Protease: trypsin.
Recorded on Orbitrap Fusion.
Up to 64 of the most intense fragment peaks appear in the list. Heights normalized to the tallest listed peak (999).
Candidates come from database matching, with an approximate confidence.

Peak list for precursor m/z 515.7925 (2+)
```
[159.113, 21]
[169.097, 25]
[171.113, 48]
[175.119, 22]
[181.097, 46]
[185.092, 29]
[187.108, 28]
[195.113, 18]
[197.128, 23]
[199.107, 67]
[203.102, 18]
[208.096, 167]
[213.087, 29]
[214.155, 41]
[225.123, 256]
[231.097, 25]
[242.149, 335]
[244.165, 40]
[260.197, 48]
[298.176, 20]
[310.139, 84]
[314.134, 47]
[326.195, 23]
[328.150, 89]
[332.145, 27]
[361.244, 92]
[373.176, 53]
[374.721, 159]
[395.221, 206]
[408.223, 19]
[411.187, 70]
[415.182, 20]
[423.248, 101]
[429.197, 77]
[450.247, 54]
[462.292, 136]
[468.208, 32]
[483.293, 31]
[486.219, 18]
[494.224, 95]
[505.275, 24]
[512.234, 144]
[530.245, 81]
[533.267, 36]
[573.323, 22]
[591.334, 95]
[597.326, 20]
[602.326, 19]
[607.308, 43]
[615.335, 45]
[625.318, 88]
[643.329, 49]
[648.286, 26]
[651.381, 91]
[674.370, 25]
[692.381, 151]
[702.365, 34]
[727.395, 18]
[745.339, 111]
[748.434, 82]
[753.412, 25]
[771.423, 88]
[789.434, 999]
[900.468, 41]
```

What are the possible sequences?
LQPTETTLK, 99%

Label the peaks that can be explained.
internal PT-CO (171.113); internal PT-H2O (181.097); internal TT-H2O (185.092); internal PT (199.107); internal TT (203.102); internal TE-H2O (213.087); a_2 (214.155); b_2-NH3 (225.123); internal TE (231.097); b_2 (242.149); y_2 (260.197); internal PTE-H2O (310.139); internal TET-H2O (314.134); internal PTE (328.150); internal TET (332.145); y_3 (361.244); y_7++ (395.221); internal PTET (429.197); y_8-H2O++ (450.247); y_4 (462.292); internal PTETT (530.245); y_5-H2O (573.323); y_5 (591.334); internal PTETTL (643.329); y_6-H2O (674.370); y_6 (692.381); y_7-H2O (771.423); y_7 (789.434); y_8-NH3 (900.468)

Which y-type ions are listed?
y2, y3, y4, y5, y6 and y7.

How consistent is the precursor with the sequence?
The theoretical m/z is 515.7926, which gives an error of -0.2 ppm.

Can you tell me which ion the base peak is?
m/z 789.434 is labelled y_7, which refers to the last 7 residues (PTETTLK), charge 1+.